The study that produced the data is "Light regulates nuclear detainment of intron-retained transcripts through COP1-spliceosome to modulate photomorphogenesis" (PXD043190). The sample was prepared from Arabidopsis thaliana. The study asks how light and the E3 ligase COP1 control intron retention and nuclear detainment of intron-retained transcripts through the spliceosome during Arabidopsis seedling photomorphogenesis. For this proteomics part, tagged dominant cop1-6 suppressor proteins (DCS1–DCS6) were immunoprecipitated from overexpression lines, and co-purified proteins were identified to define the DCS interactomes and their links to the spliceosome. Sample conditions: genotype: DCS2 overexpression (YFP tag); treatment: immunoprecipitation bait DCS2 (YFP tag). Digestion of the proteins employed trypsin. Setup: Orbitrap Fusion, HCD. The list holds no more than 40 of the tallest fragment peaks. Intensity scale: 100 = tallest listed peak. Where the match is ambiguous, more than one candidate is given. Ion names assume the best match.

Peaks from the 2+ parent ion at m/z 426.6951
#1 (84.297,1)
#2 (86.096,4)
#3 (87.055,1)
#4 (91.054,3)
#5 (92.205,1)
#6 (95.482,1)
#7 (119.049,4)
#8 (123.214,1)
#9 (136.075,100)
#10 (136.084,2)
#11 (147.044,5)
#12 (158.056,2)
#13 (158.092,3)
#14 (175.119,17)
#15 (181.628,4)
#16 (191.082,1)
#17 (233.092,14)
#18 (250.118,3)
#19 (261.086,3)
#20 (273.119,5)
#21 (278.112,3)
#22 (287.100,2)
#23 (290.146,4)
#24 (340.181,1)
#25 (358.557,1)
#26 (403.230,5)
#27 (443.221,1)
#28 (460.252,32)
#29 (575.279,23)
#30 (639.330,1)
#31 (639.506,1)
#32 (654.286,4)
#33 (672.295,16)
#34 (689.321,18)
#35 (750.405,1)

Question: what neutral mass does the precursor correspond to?
851.376 Da, the result of (m/z minus 1.00728) times 2.

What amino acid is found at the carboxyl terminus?
Arginine (R)

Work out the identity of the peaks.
[(86.096, "immonium L/I"), (87.055, "immonium N"), (136.075, "immonium Y"), (158.092, "y1-NH3"), (175.119, "y1"), (250.118, "a2"), (261.086, "b2-NH3"), (273.119, "y2-NH3"), (278.112, "b2"), (287.100, "int. NDG"), (290.146, "y2"), (403.230, "y3"), (443.221, "y4-NH3"), (460.252, "y4"), (575.279, "y5"), (672.295, "y6-NH3"), (689.321, "y6")]

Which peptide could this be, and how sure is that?
YNDGLDR
Probability correct: 99%
Also possible: nothing close

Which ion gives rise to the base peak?
The peak at m/z 136.075 belongs to immonium Y, i.e. the immonium ion of tyrosine.

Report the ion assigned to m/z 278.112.
Ion b2 is the peak at m/z 278.112: the first 2 residues (YN), charge 1+.

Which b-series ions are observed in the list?
b2.